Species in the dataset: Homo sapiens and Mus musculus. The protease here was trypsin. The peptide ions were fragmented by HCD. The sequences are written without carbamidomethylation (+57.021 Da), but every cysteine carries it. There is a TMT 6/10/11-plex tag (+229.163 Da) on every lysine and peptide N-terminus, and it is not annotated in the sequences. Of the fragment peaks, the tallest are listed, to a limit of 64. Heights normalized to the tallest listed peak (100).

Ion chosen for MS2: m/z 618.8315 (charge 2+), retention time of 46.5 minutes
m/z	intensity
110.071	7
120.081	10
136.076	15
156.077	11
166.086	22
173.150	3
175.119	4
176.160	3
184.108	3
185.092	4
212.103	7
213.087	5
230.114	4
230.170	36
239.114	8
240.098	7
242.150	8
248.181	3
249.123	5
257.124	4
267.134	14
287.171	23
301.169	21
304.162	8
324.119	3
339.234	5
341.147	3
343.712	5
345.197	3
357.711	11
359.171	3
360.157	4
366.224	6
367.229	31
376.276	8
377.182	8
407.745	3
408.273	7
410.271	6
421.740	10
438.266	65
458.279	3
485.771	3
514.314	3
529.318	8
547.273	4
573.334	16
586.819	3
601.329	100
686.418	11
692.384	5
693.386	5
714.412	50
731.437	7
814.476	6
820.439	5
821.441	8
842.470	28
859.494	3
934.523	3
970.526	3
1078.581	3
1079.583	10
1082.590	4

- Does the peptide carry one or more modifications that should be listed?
  No, none.

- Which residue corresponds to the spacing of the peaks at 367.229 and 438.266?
  A difference of 71.037 is observed; it matches alanine (A), residue mass 71.037.

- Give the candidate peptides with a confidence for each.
  HAYLQQTF (very high, 99%)

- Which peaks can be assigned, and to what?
  166.086	y1 +F
267.134	y2 +T
367.229	b1 +H
438.266	b2 +A
601.329	b3 +Y
714.412	b4 +L
357.711	b4(2+)
842.470	b5 +Q
421.740	b5(2+)
970.526	b6 +Q
485.771	b6(2+)
249.123	y2-H2O
377.182	y3-H2O
339.234	a1
410.271	a2
573.334	a3
686.418	a4
814.476	a5
212.103	int(QT-H2O)
230.114	int(QT)
242.150	int(LQ)
257.124	int(QQ)
110.071	H immonium
120.081	F immonium
136.076	Y immonium
230.170	tag ion

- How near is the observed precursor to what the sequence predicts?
  That is an error of -1.4 ppm, since the calculated m/z is 618.8324.